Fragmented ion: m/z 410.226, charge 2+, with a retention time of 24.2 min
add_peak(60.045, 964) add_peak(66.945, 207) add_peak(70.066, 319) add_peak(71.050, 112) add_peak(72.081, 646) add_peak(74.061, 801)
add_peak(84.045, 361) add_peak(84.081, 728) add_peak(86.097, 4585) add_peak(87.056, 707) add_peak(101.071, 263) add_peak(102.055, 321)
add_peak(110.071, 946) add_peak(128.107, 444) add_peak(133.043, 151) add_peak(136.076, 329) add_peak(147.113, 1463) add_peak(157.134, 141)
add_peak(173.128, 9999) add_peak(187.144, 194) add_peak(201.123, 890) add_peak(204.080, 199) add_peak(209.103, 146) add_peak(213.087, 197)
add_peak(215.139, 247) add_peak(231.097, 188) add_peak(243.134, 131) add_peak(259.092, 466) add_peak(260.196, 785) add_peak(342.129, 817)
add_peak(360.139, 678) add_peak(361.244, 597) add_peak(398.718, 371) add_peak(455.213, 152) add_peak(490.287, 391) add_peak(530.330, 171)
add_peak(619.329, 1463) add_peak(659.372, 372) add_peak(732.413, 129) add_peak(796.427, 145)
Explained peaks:
147.113 y1 +K
260.196 y2 +L
361.244 y3 +T
490.287 y4 +E
619.329 y5 +E
732.413 y6 +L
201.123 b2 +SL
60.045 a1
173.128 a2
187.144 internal TL-CO
213.087 internal ET-H2O
215.139 internal TL
231.097 internal ET
243.134 internal LE
259.092 internal EE
342.129 internal EET-H2O
360.139 internal EET
74.061 imm T
84.045 imm E-H2O
84.081 imm K-NH3
86.097 imm L/I
102.055 imm E
Top candidate: SLEETLK
ID confidence: probable, 90%
Competing matches: SIEETLK [unlikely, 10%]
These differ only by I and L, which have the same mass.
Chemical formula: C35H62N8O14
Calculated monoisotopic mass: 818.4385 Da

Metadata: Species: Canis lupus familiaris. The sample: strain: adipose-derived mesenchymal stem cells; material: secretome (conditioned culture medium); health: healthy donor; medium: serum-free DMEM low glucose, 48 h; extract: TCA/deoxycholate protein precipitation, trypsin digest. Digestion was done with trypsin. Which instrument? Q Exactive Plus.